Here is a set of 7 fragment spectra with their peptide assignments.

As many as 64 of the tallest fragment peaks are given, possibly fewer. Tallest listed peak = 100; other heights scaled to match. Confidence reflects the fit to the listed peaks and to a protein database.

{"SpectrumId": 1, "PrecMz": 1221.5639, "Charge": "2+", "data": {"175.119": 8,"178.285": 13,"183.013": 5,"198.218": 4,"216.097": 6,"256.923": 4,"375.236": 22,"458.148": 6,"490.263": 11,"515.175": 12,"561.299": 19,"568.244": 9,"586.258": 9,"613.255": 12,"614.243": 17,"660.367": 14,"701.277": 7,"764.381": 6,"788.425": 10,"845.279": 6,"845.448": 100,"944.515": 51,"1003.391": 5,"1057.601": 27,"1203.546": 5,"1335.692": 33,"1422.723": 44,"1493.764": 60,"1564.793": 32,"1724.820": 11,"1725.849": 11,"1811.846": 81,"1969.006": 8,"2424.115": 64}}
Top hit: QSSGDGVSC(cam)AASDYLVGQVADSLR
Probability: 0.99
PTMs: carbamidomethylation on C9
Explained intensity: 80%
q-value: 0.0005
Peak labels:
- 175.12: y1
- 216.10: b2
- 375.24: y3
- 458.15: b5-NH3
- 490.26: y4
- 515.18: b6-NH3
- 561.30: y5
- 613.26: b7-H2O
- 614.24: b7-NH3
- 660.37: y6
- 701.28: b8-NH3
- 788.43: y7
- 845.45: y8
- 944.52: y9
- 1057.60: y10
- 1335.69: y12
- 1422.72: y13
- 1493.76: y14
- 1564.79: y15
- 1724.82: y16
- 1811.85: y17

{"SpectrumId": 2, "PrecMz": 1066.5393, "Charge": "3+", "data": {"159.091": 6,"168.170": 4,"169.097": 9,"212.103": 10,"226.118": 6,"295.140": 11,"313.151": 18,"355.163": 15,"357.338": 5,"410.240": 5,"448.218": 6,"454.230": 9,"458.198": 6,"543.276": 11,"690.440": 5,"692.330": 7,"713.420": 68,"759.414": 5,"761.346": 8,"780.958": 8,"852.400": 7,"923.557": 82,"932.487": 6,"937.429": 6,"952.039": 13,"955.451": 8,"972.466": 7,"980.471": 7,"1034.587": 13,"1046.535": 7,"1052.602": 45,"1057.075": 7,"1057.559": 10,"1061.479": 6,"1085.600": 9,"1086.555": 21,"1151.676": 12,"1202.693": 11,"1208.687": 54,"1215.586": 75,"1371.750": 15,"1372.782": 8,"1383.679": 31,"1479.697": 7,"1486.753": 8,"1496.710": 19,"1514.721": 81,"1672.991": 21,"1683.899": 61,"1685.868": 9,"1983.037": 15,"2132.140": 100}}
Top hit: KDEGLTNGGTLEPAMPNTYGVEPLPQEVLK
Probability: 0.90
PTMs: none
Explained intensity: 69%
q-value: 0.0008
Peak labels:
- 169.10: PA internal
- 212.10: PN internal
- 226.12: b2-H2O
- 295.14: PNT-H2O internal
- 313.15: PNT internal
- 355.16: b3-H2O
- 454.23: PQEV internal
- 543.28: b5
- 713.42: y6
- 923.56: y8
- 955.45: b10-H2O
- 1034.59: y9-H2O
- 1052.60: y9
- 1086.56: b11
- 1151.68: y10
- 1208.69: y11
- 1215.59: b12
- 1371.75: y12
- 1383.68: b14
- 1496.71: b15-H2O
- 1514.72: b15
- 1683.90: y15
- 1983.04: y18

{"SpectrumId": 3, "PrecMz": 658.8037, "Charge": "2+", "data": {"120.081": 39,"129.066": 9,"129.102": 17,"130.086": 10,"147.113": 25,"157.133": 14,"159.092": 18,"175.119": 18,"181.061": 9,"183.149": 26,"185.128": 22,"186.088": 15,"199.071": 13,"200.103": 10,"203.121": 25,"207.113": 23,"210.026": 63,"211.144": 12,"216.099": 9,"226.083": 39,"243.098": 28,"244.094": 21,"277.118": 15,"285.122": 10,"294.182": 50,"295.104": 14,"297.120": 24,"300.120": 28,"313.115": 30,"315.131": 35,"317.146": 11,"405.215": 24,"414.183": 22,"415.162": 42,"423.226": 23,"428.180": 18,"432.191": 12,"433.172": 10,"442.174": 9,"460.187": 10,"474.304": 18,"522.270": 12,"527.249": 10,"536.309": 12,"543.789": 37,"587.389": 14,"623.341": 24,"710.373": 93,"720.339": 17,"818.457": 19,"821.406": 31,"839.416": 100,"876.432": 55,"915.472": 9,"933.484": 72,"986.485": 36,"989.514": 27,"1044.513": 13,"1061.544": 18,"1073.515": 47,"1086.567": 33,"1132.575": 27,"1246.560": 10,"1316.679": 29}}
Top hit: ENSFESSLEFK
Probability: 0.99
PTMs: none
Explained intensity: 39%
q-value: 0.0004
Peak labels:
- 120.08: F immonium
- 129.10: y1-H2O
- 130.09: y1-NH3
- 147.11: y1
- 216.10: a2
- 226.08: b2-H2O
- 244.09: b2
- 294.18: y2
- 313.12: b3-H2O
- 405.22: y3-H2O
- 423.23: y3
- 460.19: b4-H2O
- 536.31: y4
- 623.34: y5
- 710.37: y6
- 821.41: y7-H2O
- 839.42: y7
- 986.49: y8
- 1073.52: y9

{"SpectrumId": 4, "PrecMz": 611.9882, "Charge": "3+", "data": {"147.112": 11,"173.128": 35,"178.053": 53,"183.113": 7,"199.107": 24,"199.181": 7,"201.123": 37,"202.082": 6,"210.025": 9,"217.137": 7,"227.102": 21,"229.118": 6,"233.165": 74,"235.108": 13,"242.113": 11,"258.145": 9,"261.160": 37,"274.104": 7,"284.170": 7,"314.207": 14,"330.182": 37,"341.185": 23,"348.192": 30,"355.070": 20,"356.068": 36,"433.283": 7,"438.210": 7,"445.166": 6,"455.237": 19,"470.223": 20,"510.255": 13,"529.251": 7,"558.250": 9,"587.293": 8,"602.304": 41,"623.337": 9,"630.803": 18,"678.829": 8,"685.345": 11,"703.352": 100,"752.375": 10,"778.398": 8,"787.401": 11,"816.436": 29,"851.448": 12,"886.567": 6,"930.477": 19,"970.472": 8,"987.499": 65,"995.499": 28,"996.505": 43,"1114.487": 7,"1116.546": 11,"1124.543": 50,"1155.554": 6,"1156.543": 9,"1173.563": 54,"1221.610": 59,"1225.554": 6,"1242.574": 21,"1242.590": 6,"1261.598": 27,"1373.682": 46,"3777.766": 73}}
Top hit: IFSLLSGEGNITFNGHK
Probability: 0.99
PTMs: none
Explained intensity: 55%
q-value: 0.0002
Peak labels:
- 147.11: y1
- 173.13: SL-CO internal
- 183.11: SL-H2O internal
- 201.12: SL internal
- 233.17: a2
- 235.11: FS internal
- 258.15: LSG internal
- 261.16: b2
- 274.10: SGE internal
- 284.17: y2
- 314.21: SLL internal
- 330.18: b3-H2O
- 348.19: b3
- 438.21: y4-NH3
- 455.24: y4
- 602.30: y5
- 630.80: y12^2+
- 678.83: y13-NH3^2+
- 685.35: y6-H2O
- 703.35: y6
- 778.40: y15-H2O^2+
- 787.40: y15^2+
- 816.44: y7
- 930.48: y8
- 970.47: y9-NH3
- 987.50: y9
- 1116.55: y10
- 1155.55: y11-H2O
- 1156.54: y11-NH3
- 1173.56: y11
- 1242.59: y12-H2O
- 1373.68: y13

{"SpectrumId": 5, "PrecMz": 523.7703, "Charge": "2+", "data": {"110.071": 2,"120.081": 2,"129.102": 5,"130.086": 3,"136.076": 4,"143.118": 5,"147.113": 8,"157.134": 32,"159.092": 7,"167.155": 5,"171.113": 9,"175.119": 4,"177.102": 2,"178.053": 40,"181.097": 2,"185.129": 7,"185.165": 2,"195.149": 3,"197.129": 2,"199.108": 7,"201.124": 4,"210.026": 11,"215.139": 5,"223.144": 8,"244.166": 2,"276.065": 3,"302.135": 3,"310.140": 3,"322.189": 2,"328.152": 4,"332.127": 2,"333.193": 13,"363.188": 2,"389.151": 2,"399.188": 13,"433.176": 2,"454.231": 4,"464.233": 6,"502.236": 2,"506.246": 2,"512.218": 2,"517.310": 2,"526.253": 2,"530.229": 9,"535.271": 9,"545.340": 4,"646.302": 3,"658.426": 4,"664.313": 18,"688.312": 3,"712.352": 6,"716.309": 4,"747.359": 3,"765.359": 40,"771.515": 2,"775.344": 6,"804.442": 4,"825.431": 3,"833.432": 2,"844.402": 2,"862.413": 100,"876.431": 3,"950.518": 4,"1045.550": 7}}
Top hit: ALPTEAMWK
Probability: 0.99
PTMs: none
Explained intensity: 64%
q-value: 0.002
Peak labels:
- 129.10: y1-H2O
- 130.09: y1-NH3
- 147.11: y1
- 157.13: a2
- 159.09: W immonium
- 171.11: PT-CO internal
- 181.10: PT-H2O internal
- 185.13: b2
- 199.11: PT internal
- 302.14: TEA internal
- 310.14: PTE-H2O internal
- 328.15: PTE internal
- 332.13: EAM internal
- 333.19: y2
- 399.19: PTEA internal
- 433.18: TEAM internal
- 464.23: y3
- 530.23: PTEAM internal
- 535.27: y4
- 646.30: y5-H2O
- 664.31: y5
- 716.31: PTEAMW internal
- 765.36: y6
- 844.40: y7-H2O
- 862.41: y7

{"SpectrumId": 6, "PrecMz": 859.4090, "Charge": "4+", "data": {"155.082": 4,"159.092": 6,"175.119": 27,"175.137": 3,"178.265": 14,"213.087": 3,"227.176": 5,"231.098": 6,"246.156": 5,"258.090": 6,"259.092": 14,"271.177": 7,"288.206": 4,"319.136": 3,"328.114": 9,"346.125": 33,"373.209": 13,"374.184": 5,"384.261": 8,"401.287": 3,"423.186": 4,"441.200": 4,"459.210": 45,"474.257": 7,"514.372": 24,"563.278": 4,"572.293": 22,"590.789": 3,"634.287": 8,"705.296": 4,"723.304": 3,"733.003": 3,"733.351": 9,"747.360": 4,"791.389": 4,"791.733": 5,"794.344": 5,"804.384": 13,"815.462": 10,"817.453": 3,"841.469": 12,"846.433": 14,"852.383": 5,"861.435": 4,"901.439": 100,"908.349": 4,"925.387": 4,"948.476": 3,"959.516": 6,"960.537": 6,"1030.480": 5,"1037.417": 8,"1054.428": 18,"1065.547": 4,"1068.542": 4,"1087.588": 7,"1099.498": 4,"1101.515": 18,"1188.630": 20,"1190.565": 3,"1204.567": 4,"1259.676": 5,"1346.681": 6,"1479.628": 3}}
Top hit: QGHPSTGEMEPATGVQLAGSGELVAEPGPSSTEAR
Probability: 0.90
PTMs: none
Explained intensity: 34%
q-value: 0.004
Peak labels:
- 175.12: y1
- 246.16: y2
- 374.18: y7^2+
- 563.28: y5
- 747.36: y7
- 794.34: b8
- 804.38: y8
- 852.38: b17-NH3^2+
- 901.44: y9
- 908.35: b9-NH3
- 925.39: b9
- 1030.48: y10
- 1054.43: b10
- 1101.52: y11

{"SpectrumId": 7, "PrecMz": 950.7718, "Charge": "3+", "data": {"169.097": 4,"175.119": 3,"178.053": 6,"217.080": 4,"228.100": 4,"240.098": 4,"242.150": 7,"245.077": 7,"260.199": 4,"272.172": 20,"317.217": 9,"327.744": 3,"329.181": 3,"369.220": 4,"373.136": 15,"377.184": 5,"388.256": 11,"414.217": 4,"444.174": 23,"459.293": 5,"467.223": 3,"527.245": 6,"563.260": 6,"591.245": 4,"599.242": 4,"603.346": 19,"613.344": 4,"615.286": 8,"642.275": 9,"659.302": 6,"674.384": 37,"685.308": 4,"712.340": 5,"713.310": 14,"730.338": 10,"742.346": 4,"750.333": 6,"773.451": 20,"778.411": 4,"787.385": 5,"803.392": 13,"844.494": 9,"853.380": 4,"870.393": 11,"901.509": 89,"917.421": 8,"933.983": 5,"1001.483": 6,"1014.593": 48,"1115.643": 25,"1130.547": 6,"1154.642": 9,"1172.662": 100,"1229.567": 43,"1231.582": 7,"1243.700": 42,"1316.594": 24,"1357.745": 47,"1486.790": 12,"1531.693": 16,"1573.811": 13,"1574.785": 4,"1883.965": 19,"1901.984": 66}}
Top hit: DEQAFPALSSSSVSQSPSQNSNAC(cam)VPR
Probability: 0.90
PTMs: carbamidomethylation on C24
Explained intensity: 21%
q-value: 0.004
Peak labels:
- 175.12: y1
- 217.08: a2
- 245.08: b2
- 272.17: y2
- 373.14: b3
- 444.17: b4
- 591.25: b5
- 615.29: y11^2+
- 803.39: y7
- 917.42: y8
- 1130.55: y22^2+
- 1229.57: y11
- 1316.59: y12
- 1531.69: y14

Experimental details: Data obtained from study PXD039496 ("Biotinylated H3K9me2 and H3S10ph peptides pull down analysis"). Species sampled: Mus musculus. Mouse spermatogonial stem cells were differentiated in vitro for 48 h by co-culture with testicular somatic cells, and lysates were used for pull-down with biotinylated histone H3 peptides. Unmodified H3, H3K9me2 and H3S10ph peptide baits (three replicates each) were compared to identify modification-specific binding proteins. Proteins were subjected to digestion with trypsin. The mass spectrometer used for acquisition was Orbitrap Fusion Lumos. These are deconvoluted peaks, so an ion of higher charge, the precursor included, can appear at its 1+ m/z.